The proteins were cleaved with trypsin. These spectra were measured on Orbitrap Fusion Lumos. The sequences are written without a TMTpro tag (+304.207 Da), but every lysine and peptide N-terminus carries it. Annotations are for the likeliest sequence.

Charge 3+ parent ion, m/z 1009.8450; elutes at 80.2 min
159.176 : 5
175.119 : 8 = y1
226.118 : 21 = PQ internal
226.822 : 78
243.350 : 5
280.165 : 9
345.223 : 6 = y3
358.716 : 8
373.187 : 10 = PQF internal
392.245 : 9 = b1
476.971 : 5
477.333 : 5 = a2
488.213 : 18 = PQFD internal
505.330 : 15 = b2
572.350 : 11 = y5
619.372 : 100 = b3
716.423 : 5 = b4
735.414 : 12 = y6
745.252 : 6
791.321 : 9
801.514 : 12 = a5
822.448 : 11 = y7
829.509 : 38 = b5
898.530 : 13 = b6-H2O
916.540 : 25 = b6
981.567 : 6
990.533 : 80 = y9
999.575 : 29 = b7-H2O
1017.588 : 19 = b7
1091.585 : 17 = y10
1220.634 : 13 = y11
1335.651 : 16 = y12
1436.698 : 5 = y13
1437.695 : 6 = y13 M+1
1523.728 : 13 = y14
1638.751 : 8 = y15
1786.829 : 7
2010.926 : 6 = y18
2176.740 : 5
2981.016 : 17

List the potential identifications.
#1 SLNPLSTPQFDSTDETPASYNLAVR [0.99]

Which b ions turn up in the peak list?
b1, b2, b3, b4, b5, b6 and b7.